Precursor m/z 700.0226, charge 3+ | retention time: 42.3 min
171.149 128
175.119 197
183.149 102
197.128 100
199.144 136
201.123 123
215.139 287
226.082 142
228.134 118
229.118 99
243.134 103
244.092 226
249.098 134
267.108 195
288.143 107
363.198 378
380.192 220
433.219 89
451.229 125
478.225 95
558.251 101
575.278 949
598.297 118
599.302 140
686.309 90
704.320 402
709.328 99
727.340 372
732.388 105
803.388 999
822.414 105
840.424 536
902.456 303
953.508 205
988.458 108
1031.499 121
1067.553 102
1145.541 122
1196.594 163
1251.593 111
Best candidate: EHIAFELLNEVVEPDSTR
Confidence in the match: near certain, 99%
Theoretical neutral mass: 2097.0378 Da
Matched intensity: 92%
Cleavages seen: 15 of 17
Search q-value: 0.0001
Taxon: Acetivibrio thermocellus
Observed mass: 2097.046 Da
Stretches of unproven order: E1-H2, S16-T17
Explained peaks: y(1) (175.119), y(3) (363.198), y(4) (478.225), y(5) (575.278), y(5)(2+) (288.143), y(6) (704.320), y(7) (803.388), y(8) (902.456), y(9) (1031.499), y(10) (1145.541), b(2) (267.108), b(3) (380.192), b(4) (451.229), b(5) (598.297), b(6) (727.340), b(7) (840.424), b(8) (953.508), b(9) (1067.553), b(10) (1196.594), y(5)-NH3 (558.251), y(6)-H2O (686.309), b(2)-H2O (249.098), b(4)-H2O (433.219), b(6)-H2O (709.328), b(7)-H2O (822.414), internal-VV-CO (171.149), internal-VV (199.144), internal-EV-CO (201.123), internal-EL-CO (215.139), internal-NE-H2O (226.082), internal-LN (228.134), internal-EV (229.118), internal-EL (243.134), internal-NE (244.092)

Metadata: Recorded for this sample: organism: SEM1b microbial consortium (Ruminiclostridium thermocellum, Coprothermobacter proteolyticus, Methanothermobacter thermautotrophicus and others); material: cells from culture; medium: spruce cellulose medium; time: 13 h. Digestion: trypsin. Instrument: Q Exactive (fragmentation by HCD).